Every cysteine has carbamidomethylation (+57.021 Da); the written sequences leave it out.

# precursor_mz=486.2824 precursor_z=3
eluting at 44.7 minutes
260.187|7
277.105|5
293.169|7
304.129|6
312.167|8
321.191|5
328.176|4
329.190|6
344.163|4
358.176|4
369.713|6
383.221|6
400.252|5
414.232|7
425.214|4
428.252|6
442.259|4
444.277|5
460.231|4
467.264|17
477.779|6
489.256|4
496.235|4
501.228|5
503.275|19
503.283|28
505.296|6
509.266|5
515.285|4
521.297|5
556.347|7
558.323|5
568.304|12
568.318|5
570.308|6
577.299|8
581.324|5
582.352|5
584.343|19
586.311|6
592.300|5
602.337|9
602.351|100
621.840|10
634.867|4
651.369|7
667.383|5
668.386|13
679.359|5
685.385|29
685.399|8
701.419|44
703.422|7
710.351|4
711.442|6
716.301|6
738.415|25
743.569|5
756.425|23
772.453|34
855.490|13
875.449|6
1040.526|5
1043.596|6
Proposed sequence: GIDKAVTAVVENLK 90%
PTMs: none; Calculated mass: 1455.8297 Da; Cleavages seen: 6 of 13; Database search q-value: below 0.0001; Protein: Chaperonin GroEL (groL, A0A3M7L5K1); Species: Chryseobacterium nematophagum; Residues the ladder does not order: G1-K4, A5-V6, E11-K14
Explained peaks: 293.169 y5-17(2+), 369.713 b8-18(2+), 400.252 int(KAVT), 414.232 b4, 428.252 b9(2+), 467.264 b5-18, 477.779 b10(2+), 503.283 y4, 556.347 a6, 584.343 b6, 602.351 y5, 634.867 y12-18(2+), 667.383 b7-18, 685.385 b7, 701.419 y6, 738.415 b8-18, 756.425 b8, 772.453 y7, 855.490 b9, 1043.596 y10

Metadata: Sampled organism(s): Chryseobacterium nematophagum. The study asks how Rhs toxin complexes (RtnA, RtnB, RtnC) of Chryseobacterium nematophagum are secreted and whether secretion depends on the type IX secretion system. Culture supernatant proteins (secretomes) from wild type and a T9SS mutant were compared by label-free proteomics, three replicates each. Recorded for this sample: material: culture supernatant (secreted proteins); genotype: wild type; time: overnight culture; extract: TCA precipitation. Digestion enzyme: trypsin. The instrument used was timsTOF HT.